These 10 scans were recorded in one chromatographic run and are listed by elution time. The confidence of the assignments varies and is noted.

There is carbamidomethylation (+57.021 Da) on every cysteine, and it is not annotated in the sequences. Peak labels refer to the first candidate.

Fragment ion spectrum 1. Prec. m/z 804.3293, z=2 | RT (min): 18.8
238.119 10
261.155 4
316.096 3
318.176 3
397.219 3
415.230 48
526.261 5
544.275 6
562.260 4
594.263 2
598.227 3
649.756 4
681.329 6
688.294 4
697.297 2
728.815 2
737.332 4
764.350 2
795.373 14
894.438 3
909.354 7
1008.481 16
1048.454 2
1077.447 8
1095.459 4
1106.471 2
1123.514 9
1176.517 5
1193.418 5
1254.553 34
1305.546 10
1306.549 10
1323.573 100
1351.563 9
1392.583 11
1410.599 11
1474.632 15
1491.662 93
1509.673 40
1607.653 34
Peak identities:
- y3, 261.155
- y4, 318.176
- y5, 415.230
- y6, 544.275
- y7, 681.329
- y8, 795.373
- y9, 894.438
- y10, 1008.481
- y11, 1123.514
- y11(2+), 562.260
- y12, 1254.553
- b10, 1193.418
- y6-18, 526.261
- y11-17, 1106.471
- y13-98, 1323.573
- y14-98, 1410.599
- b10-98, 1095.459
- b13-98, 1306.549
- precursor, 1607.653
Sequence: VSS[+79.9663]MDNVNHEPGGGK [60%] / VS[+79.9663]SMDNVNHEPGGGK [40%]
Positional isomers that this scan does not fully resolve.

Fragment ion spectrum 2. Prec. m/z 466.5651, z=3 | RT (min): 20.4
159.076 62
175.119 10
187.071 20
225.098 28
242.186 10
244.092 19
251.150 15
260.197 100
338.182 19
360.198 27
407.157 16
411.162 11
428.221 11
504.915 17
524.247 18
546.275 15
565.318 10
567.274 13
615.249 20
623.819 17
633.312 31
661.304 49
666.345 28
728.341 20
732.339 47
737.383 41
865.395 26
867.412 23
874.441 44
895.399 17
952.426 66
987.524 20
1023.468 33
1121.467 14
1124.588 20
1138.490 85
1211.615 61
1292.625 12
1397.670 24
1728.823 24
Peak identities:
- y2, 260.197
- y5, 666.345
- y6, 737.383
- y7, 874.441
- y8, 987.524
- y9, 1124.588
- y10, 1211.615
- y11(3+), 428.221
- b2, 187.071
- b4, 411.162
- b5, 524.247
- b6, 661.304
- b7, 732.339
- b8, 895.399
- b9, 1023.468
- b10, 1138.490
- y2-18, 242.186
- y11-17(2+), 633.312
- b10-17, 1121.467
- a2, 159.076
- a8, 867.412
- int(SH), 225.098
- int(QD), 244.092
- int(HL), 251.150
- int(SHL), 338.182
- int(YQD), 407.157
Sequence: DASHLHAYQDIK [99%]

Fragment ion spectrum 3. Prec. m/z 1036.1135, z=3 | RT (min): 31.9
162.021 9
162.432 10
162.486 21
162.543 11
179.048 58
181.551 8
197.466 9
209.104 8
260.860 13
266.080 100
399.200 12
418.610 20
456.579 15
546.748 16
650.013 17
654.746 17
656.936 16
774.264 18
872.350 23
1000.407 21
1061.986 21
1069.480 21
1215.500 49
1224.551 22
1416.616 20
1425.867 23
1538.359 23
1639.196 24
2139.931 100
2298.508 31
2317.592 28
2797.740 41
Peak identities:
- y1, 179.048
- y2, 266.080
- y10, 1224.551
- b2, 209.104
- b8, 872.350
- b10, 1000.407
- b13, 1215.500
- b21, 2139.931
Sequence: AHTSSQMEGATGGPVNDNQTRPQTM[+15.9949]EVSC [90%]

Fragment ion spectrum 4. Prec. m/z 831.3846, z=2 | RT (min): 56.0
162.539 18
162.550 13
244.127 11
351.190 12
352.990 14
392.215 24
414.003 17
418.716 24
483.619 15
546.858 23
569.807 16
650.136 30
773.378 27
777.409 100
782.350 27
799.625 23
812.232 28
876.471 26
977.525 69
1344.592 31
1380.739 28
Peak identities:
- y4, 392.215
- y8, 777.409
- y9, 876.471
- y10, 977.525
Sequence: LSTS[+79.9663]SETVNTGLSTGK [40%] / LS[+79.9663]TSSETVNTGLSTGK [25%] / LST[+79.9663]SSETVNTGLSTGK [15%] / LSTSS[+79.9663]ETVNTGLSTGK [10%]
Positional isomers that this scan does not fully resolve.

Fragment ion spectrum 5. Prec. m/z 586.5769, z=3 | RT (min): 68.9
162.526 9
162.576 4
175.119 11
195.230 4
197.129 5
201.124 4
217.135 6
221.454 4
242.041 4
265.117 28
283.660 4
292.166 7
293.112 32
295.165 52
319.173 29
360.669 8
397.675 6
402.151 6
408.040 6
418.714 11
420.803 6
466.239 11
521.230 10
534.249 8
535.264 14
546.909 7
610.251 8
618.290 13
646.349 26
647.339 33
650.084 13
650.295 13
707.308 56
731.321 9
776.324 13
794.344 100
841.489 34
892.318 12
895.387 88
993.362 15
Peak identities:
- y1, 175.119
- y3, 319.173
- y4, 466.239
- y8, 892.318
- y9, 993.362
- b2, 292.166
- b4, 521.230
- b5, 618.290
- y5-98, 535.264
- y6-98, 650.295
- y7-98, 707.308
- y8-98, 794.344
- y8-98(2+), 397.675
- y9-98, 895.387
- y11-18(2+), 610.251
Sequence: YKDNPFTSGDS[+79.9663]FGSR [99%]

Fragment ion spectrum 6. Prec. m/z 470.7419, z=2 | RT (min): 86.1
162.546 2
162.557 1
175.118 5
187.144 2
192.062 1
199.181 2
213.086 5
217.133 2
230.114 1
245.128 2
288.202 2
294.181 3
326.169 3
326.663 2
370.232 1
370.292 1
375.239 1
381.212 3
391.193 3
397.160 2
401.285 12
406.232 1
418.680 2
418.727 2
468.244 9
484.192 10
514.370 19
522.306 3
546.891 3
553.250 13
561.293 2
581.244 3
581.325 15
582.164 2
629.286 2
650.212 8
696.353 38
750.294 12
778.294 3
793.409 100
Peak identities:
- y2, 294.181
- y3, 381.212
- y4, 468.244
- y5, 581.325
- y6, 696.353
- y7, 793.409
- b2, 245.128
- b6-18, 629.286
- a2, 217.133
- int(PD), 213.086
- int(PDI), 326.169
Sequence: FPDISSFK [99%]

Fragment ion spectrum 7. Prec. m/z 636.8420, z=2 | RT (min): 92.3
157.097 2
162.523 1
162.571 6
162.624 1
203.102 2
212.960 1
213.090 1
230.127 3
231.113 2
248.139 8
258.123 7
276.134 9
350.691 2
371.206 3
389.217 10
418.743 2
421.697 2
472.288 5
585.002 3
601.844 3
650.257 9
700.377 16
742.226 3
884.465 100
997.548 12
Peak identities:
- y4, 472.288
- y6, 700.377
- y6(2+), 350.691
- y8, 884.465
- y9, 997.548
- b2, 276.134
- b3, 389.217
- b2-18, 258.123
- b3-18, 371.206
- a2, 248.139
Sequence: QFLPSPMPISR [90%]

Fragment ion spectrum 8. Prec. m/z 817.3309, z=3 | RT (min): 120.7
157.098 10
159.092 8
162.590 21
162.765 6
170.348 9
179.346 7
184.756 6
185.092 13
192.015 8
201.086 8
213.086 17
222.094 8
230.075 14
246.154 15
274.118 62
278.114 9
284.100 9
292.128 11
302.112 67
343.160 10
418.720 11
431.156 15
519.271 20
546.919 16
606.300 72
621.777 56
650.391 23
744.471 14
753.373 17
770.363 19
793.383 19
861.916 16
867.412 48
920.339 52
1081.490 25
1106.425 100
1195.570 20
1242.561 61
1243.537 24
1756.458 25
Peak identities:
- y5, 519.271
- y6, 606.300
- y7, 753.373
- y8, 867.412
- y11, 1242.561
- y11(2+), 621.777
- b2, 230.075
- b3, 343.160
- int(FSG-18), 274.118
- int(FSG), 292.128
Sequence: NDLQS[+79.9663]PCEPSPDYNFSGVMGR [75%] / NDLQSPCEPS[+79.9663]PDYNFSGVMGR [15%]
Positional isomers that this scan does not fully resolve.

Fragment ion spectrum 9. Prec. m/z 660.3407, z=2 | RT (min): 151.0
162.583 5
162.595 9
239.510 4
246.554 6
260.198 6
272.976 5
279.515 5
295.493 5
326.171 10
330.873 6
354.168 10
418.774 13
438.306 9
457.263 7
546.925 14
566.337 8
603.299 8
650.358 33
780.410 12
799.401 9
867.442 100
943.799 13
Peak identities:
- y2, 260.198
- y6, 780.410
- y7, 867.442
- b3, 354.168
- a3, 326.171
Sequence: [-17.0265]-QEIVSLEDYIK [90%]

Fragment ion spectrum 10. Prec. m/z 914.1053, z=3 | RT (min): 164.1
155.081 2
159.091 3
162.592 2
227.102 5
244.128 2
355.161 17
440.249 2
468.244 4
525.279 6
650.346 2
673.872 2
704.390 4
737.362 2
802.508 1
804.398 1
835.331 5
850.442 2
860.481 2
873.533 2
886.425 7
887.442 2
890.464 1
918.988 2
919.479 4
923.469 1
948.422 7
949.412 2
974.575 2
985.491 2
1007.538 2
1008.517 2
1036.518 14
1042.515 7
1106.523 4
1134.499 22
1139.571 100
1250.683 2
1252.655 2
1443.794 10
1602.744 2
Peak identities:
- y8, 886.425
- y9, 985.491
- y10, 1042.515
- y11, 1139.571
- y12, 1252.655
- b7, 835.331
- b8, 948.422
- b9, 1134.499
- b5-98, 525.279
- b7-98, 737.362
- b8-98, 850.442
- b9-98, 1036.518
- int(PG), 155.081
- int(PE), 227.102
- int(GVS), 244.128
- int(PEQ), 355.161
- int(PEQL), 468.244
- imm. W, 159.091
Sequence: LDRAS[+79.9663]PDLWPEQLPGVSEFAASFK [90%]

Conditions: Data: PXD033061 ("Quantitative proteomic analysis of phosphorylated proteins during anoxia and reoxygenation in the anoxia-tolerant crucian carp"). Organism of origin: Carassius carassius. Sample details: material: brain; extract: phosphopeptides (TiO2 enrichment). Proteins were digested with trypsin. Mass spectrometer used: Q Exactive.